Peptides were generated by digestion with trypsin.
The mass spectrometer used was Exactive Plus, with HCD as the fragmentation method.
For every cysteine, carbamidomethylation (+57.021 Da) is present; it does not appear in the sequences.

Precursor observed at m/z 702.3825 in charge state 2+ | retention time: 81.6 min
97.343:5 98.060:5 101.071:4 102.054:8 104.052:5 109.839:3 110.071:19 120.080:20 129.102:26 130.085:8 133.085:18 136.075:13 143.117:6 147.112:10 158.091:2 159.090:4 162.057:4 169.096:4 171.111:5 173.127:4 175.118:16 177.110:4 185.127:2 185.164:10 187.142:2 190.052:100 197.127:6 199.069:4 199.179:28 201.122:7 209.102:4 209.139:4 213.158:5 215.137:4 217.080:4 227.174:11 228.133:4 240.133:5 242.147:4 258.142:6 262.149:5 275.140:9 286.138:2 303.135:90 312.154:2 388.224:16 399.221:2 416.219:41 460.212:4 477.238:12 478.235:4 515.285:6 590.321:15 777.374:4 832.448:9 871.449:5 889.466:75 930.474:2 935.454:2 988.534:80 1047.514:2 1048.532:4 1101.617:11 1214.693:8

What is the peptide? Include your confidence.
[Acetyl]-M[Oxidation]LIVGELINTSR (near certain, 99%)

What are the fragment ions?
Imm-E at 102.054; Imm-M at 104.052; y1-NH3 at 158.091; a1 at 162.057; y1 at 175.118; internal-IV-CO at 185.164; b1 at 190.052; internal-LI-CO at 199.179; internal-IV at 213.158; internal-LI at 227.174; internal-IN at 228.133; y2 at 262.149; a2 at 275.140; internal-VGE at 286.138; b2 at 303.135; a3 at 388.224; internal-IVGE at 399.221; b3 at 416.219; y4-NH3 at 460.212; y4 at 477.238; b4 at 515.285; y5 at 590.321; y7 at 832.448; y8-H2O at 871.449; y8 at 889.466; y9 at 988.534; y10 at 1101.617; y11 at 1214.693

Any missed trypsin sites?
Missed sites: 0.